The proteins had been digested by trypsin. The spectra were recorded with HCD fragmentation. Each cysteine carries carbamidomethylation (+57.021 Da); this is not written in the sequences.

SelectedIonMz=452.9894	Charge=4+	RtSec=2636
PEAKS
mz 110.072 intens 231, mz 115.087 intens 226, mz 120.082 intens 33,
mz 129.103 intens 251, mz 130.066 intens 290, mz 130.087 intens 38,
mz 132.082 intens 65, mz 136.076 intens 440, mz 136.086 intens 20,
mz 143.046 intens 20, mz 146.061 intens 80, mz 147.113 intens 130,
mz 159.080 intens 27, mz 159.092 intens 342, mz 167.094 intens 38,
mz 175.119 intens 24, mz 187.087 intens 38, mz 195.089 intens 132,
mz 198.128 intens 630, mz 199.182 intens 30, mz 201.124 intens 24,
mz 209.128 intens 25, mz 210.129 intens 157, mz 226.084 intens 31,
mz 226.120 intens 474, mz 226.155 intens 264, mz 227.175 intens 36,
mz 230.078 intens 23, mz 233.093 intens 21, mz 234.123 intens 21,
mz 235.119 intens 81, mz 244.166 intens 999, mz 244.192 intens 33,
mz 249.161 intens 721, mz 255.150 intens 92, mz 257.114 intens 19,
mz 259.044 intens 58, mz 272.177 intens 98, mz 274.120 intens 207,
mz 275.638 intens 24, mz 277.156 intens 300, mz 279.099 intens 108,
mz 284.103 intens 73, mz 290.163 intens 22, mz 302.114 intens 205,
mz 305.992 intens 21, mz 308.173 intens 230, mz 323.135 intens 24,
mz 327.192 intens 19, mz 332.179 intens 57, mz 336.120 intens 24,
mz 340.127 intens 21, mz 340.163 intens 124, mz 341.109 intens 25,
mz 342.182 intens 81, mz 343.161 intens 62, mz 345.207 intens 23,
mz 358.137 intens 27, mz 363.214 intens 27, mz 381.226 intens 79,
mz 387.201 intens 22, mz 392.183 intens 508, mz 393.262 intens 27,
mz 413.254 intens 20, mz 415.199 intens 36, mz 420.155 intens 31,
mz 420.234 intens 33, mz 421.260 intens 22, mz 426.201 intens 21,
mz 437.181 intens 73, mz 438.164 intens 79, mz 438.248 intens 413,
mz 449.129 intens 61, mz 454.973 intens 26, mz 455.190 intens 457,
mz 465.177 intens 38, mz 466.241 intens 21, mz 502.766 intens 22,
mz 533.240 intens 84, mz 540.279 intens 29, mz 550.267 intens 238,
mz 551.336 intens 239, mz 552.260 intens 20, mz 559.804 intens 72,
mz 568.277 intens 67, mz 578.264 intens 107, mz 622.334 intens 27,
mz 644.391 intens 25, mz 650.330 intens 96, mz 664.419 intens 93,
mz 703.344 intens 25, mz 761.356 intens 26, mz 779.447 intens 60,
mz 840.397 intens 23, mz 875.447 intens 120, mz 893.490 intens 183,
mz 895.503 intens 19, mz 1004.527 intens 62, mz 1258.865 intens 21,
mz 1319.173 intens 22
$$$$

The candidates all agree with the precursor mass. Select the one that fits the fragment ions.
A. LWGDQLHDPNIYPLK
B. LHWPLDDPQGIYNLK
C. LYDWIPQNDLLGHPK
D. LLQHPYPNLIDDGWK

C, peptide LYDWIPQNDLLGHPK. Matched b and y fragment ions: 1 for A, 1 for B, 12 for C and 2 for D.

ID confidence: 99%
Annotated peaks: 110.072 = immonium H; 129.103 = y1-H2O; 130.087 = y1-NH3; 136.076 = immonium Y; 147.113 = y1; 159.092 = immonium W; 167.094 = internal GH-CO; 195.089 = internal GH; 199.182 = internal LL-CO; 226.120 = internal PQ; 226.155 = y2-H2O; 227.175 = internal LL; 230.078 = internal ND; 235.119 = internal HP; 244.166 = y2; 249.161 = a2; 274.120 = internal DW-CO; 277.156 = b2; 279.099 = internal YD; 302.114 = internal DW; 308.173 = internal LGH; 340.163 = internal PQN; 343.161 = internal NDL; 358.137 = internal QND; 363.214 = y3-H2O; 381.226 = y3; 392.183 = b3; 415.199 = internal DWI; 420.234 = y4-H2O; 421.260 = internal LLGH; 438.248 = y4; 455.190 = internal PQND; 465.177 = internal YDW; 502.766 = y9-NH3++; 550.267 = a4; 551.336 = y5; 559.804 = y10++; 568.277 = internal PQNDL; 578.264 = b4; 664.419 = y6; 779.447 = y7; 893.490 = y8; 1004.527 = y9-NH3